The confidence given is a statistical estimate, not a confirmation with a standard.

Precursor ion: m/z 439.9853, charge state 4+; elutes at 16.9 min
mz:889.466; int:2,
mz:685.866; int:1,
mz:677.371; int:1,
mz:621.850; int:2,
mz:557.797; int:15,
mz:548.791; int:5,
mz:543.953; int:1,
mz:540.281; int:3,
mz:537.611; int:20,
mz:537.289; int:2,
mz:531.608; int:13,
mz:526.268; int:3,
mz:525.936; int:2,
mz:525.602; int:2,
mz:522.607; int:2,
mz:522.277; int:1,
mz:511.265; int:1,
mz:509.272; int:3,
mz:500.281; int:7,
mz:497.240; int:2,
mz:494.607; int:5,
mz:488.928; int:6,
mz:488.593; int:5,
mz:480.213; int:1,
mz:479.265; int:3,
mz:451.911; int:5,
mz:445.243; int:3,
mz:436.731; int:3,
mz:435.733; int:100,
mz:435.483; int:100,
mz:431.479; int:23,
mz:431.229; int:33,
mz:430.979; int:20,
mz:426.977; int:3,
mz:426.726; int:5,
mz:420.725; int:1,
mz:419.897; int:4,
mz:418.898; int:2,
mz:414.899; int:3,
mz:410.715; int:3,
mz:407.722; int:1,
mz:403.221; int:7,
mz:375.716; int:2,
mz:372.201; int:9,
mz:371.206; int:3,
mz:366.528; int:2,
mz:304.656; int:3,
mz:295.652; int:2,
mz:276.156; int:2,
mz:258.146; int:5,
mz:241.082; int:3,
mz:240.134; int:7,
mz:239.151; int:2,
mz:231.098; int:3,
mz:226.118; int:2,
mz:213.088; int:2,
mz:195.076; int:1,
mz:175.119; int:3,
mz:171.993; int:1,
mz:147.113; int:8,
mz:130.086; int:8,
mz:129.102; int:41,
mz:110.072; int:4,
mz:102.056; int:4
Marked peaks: [(102.056, "a_1"), (129.102, "y_1-H2O"), (130.086, "y_1-NH3"), (147.113, "y_1"), (226.118, "int(PQ)"), (231.098, "a_2"), (241.082, "b_2-H2O"), (258.146, "y_2-H2O"), (276.156, "y_2"), (372.201, "y_9+++"), (407.722, "y_13++++"), (414.899, "y_10+++"), (435.483, "precursor-H2O++++"), (435.733, "precursor-NH3++++"), (436.731, "y_7-NH3++"), (445.243, "y_7++"), (497.240, "b_4-H2O"), (500.281, "y_12+++"), (509.272, "y_8++"), (537.611, "b_13+++"), (548.791, "y_9-H2O++"), (557.797, "y_9++"), (621.850, "y_10++"), (889.466, "y_7")]
Possible peptides:
1. EEKQKPQAERKEEK | very high
Theoretical neutral mass: 1755.9115 Da
Precursor error: +0.3 ppm
Matched intensity: 65%
Bond coverage: 8 of 13
Protein: Elongation factor 1-gamma (EEF1G, P26641)
Location: 239-252
Neutral mass: 1755.912 Da

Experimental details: Sample source (organism): Homo sapiens. Recorded for this sample: strain: HCC1143; material: cells; extract: HLA class I bound peptides (immunoprecipitation); method: Q Exactive. The peptide ions were fragmented by HCD.